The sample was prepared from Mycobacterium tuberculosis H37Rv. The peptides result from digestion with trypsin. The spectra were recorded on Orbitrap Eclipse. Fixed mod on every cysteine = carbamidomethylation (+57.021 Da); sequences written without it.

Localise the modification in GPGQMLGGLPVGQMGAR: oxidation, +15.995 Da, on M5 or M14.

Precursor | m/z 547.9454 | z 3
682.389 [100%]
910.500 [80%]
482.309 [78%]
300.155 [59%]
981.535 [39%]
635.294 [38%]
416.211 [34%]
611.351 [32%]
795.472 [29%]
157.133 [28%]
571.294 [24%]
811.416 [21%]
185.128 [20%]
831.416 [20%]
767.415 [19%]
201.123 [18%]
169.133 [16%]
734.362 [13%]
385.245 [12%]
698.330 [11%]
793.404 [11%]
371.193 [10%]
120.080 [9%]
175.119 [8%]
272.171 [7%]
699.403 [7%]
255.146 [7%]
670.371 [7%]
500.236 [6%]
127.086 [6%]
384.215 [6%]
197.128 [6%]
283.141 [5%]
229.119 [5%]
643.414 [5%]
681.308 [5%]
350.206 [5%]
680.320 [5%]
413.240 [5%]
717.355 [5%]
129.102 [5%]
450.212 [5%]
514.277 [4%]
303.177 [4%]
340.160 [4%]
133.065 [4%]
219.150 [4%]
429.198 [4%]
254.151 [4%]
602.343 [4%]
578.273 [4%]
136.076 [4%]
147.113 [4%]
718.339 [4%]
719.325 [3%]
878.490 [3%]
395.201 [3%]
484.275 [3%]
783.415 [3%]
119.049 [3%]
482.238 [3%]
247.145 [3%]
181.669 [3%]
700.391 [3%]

The modified residue is M14: GPGQMLGGLPVGQM(ox)GAR. M14, not M5, is consistent with y8++ at 416.211, y6+ at 635.294 and b9+ at 811.416.

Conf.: near certain
Assignments:
175.119 → y1+
303.177 → y3+
450.212 → y4+
578.273 → y5+
635.294 → y6+
734.362 → y7+
831.416 → y8+
416.211 → y8++
340.160 → b4+
698.330 → b8+
811.416 → b9+
514.277 → y5-CH4SO+
571.294 → y6-CH4SO+
767.415 → y8-CH4SO+
384.215 → y8-CH4SO++
680.320 → b8-H2O+
681.308 → b8-NH3+
793.404 → b9-H2O+
127.086 → a2+
783.415 → a9+
254.151 → int. PVG
283.141 → int. PGQ
Likely also present: IADIAEPLPR, 2+, precursor 547.81. Ions: b2+ 185.128, y2+ 272.171, b3+ 300.155, b4+ 413.240, y4+ 482.309, b5+ 484.275, y5+ 611.351, y6+ 682.389, y7+ 795.472, y8+ 910.500, y9+ 981.535